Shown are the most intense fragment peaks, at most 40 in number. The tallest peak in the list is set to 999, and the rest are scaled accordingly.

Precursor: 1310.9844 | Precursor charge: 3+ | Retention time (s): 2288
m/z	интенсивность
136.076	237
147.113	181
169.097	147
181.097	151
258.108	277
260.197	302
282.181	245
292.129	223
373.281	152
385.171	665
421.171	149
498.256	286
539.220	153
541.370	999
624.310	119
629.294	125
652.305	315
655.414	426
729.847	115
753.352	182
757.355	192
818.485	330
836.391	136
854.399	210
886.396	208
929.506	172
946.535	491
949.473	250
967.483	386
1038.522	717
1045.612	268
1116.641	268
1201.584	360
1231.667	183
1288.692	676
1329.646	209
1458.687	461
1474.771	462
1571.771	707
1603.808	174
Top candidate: GGASEHITTLAYQELPTADLMQEWGDAVQYNPAIIK
Probability: 0.99
PTMs: none
Elemental formula: C175H268N44O57S
Monoisotopic mass: 3929.9146 Da
Precursor error: +4.3 ppm
Precursor neutral mass: 3929.931 Da
Order not shown by the fragments: G1-H6, P16-Q22, Q29-Y30, P32-A33
Matched peaks: y5+ 541.370, b11+ 1038.522, b15+ 1571.771, y12+ 1288.692, int. PTAD 385.171, y8+ 946.535, y13+ 1474.771, b14+ 1458.687, y6+ 655.414, b10+ 967.483, b12+ 1201.584, b7+ 652.305, y2+ 260.197, int. PTADL 498.256, int. QE 258.108, y10+ 1116.641, y9+ 1045.612, b10-H2O+ 949.473, int. PAI 282.181, immonium Y 136.076, int. YQ 292.129, b9+ 854.399, b13+ 1329.646, y11+ 1231.667, b8+ 753.352, y1+ 147.113, y14+ 1603.808, y8-NH3+ 929.506, b6+ 539.220, y3+ 373.281, int. YQE 421.171, int. PA 169.097, b9-H2O+ 836.391, int. PTADLM 629.294, a7+ 624.310, b14++ 729.847

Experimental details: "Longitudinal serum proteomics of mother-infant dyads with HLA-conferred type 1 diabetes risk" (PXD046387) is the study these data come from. Sample from Homo sapiens. Conditions of this sample: material: serum; clinical group: HLA-conferred type 1 diabetes risk. Protein digestion was performed with trypsin. Fragmentation by HCD; spectra measured on Q Exactive HF.